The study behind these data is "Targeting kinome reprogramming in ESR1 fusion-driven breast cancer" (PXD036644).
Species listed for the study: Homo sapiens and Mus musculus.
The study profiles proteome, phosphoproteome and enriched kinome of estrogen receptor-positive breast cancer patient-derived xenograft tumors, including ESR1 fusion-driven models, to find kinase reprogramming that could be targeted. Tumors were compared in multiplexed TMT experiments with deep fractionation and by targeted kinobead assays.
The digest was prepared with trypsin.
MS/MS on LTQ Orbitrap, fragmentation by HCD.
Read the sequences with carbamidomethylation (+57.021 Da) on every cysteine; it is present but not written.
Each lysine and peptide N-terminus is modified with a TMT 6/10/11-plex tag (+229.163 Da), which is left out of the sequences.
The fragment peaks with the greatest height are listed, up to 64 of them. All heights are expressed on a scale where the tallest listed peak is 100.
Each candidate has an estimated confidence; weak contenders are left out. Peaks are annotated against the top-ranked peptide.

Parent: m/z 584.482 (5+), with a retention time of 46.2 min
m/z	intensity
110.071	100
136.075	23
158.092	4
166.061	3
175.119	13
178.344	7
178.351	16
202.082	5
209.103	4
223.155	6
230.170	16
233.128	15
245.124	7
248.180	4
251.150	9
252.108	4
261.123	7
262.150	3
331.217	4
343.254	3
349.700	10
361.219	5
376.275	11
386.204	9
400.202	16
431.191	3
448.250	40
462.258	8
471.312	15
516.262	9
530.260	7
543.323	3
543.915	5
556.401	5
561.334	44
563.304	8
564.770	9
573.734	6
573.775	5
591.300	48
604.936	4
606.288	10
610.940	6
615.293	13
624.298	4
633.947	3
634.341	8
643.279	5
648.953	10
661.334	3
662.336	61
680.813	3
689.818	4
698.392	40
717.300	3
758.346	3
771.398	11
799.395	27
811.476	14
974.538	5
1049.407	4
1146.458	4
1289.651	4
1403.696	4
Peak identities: 175.119 -> y1 +R | 262.150 -> y2 +S | 361.219 -> y3 +V | 448.250 -> y4 +S | 561.334 -> y5 +L | 698.392 -> y6 +H | 349.700 -> y6^2 | 811.476 -> y7 +L | 974.538 -> y8 +Y | 1289.651 -> y11 +SNN | 1403.696 -> y12 +N | 331.217 -> b1 +T | 462.258 -> b2 +M | 591.300 -> b3 +E | 662.336 -> b4 +A | 799.395 -> b5 +H | 400.202 -> b5^2 | 530.260 -> b7^2 +PY | 573.775 -> b8^2 +S | 624.298 -> b9^2 +T | 689.818 -> b10^2 +M | 758.346 -> b11^2 +H | 543.915 -> b12^3 +N | 610.940 -> b14^3 +SN | 648.953 -> b15^3 +N | 158.092 -> y1-17 | 245.124 -> y2-17 | 543.323 -> y5-18 | 564.770 -> b8-18^2 | 615.293 -> b9-18^2 | 680.813 -> b10-18^2 | 563.304 -> a3 | 634.341 -> a4 | 771.398 -> a5 | 202.082 -> int NS | 209.103 -> int AH | 223.155 -> int LH-28 | 233.128 -> int PY-28 | 251.150 -> int LH | 252.108 -> int HN | 261.123 -> int PY | 717.300 -> int PYSTMH | 110.071 -> imm(H) | 136.075 -> imm(Y) | 230.170 -> intact tag
Interpretation: TMEAHPYSTMHNSNNYLHLSVSR
Reliability: 0.99
Other possibilities: none
Modifications: only the fixed ones
Elemental formula: C122[13C]4H193N36[15N]O39S2
Calculated mass: 2917.3802 Da
Matched intensity: 84%
Cleavages seen: 20 of 22
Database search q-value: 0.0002
Order not shown by the fragments: P6-Y7, S13-N14